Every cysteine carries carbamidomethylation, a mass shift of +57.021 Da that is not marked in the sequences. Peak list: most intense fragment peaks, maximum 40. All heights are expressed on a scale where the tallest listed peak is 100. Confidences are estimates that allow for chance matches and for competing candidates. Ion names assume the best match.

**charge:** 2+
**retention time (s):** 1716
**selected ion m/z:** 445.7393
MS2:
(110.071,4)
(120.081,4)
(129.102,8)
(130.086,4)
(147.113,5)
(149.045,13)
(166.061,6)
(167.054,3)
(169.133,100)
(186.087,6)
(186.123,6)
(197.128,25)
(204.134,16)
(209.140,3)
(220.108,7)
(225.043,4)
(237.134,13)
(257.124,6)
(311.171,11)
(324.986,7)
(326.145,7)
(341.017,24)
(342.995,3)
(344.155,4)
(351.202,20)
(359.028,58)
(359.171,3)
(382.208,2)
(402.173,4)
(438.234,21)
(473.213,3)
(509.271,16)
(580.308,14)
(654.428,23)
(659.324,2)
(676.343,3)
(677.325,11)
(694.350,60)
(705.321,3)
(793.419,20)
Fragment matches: 120.081 (imm(F)); 129.102 (y1-H2O); 130.086 (y1-NH3); 147.113 (y1); 169.133 (a2); 186.087 (NA internal); 186.123 (y2-H2O); 197.128 (b2); 204.134 (y2); 257.124 (NAA internal); 311.171 (b3); 344.155 (NAAS internal); 351.202 (y3); 382.208 (b4); 438.234 (y4); 509.271 (y5); 580.308 (y6); 676.343 (y7-H2O); 677.325 (y7-NH3); 694.350 (y7); 793.419 (y8)
Sequence: PVNAASFGK
Confidence: firm, 99%
Lower-ranked matches: nothing close
Formula: C40H63N11O12 | Theoretical neutral mass: 889.4658 Da | Precursor error: -1.9 ppm | Intensity explained: 66% | Backbone bonds with an ion: 8 of 8 | Measured neutral mass: 889.464 Da

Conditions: Source organism: Homo sapiens. Note that fragmentation was by HCD.